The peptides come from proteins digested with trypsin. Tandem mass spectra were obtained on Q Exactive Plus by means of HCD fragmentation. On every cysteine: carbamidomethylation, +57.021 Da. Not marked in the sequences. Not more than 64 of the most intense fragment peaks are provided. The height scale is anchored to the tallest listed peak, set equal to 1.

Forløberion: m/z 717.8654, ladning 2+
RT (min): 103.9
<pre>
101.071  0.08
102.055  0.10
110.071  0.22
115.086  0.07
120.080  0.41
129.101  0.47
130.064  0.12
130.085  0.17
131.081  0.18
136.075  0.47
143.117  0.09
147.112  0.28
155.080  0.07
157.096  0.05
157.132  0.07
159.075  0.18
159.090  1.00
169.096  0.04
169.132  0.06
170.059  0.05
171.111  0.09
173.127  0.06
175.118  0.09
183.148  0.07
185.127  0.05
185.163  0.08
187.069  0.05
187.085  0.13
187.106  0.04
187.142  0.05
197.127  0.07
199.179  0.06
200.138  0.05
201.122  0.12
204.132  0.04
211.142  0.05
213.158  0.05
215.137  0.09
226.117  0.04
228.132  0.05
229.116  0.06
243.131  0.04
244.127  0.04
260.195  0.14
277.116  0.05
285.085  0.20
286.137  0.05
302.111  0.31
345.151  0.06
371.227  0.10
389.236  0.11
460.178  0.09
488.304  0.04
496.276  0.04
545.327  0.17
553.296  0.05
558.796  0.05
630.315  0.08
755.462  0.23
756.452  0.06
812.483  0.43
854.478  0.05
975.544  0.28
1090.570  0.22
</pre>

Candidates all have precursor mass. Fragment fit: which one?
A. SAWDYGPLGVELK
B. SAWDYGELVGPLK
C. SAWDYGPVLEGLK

A, i.e. SAWDYGPLGVELK. Per candidate, the matched b and y ions number 12 for A, 9 for B and 9 for C.

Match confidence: confident, 99%
Peak labels: [(102.055, "imm. E"), (129.101, "y1-H2O"), (130.085, "y1-NH3"), (131.081, "a2"), (136.075, "imm. Y"), (143.117, "int LG-CO"), (147.112, "y1"), (155.080, "int GP"), (157.096, "int GV"), (159.075, "b2"), (159.090, "imm. W"), (171.111, "int LG"), (183.148, "int PL-CO"), (201.122, "int VE-CO"), (211.142, "int PL"), (215.137, "int EL-CO"), (229.116, "int VE"), (243.131, "int EL"), (260.195, "y2"), (286.137, "int GVE"), (302.111, "int WD"), (345.151, "b3"), (371.227, "y3-H2O"), (389.236, "y3"), (460.178, "b4"), (488.304, "y4"), (496.276, "int PLGVE"), (545.327, "y5"), (630.315, "y11-NH3^2+"), (755.462, "y7"), (812.483, "y8"), (975.544, "y9"), (1090.570, "y10")]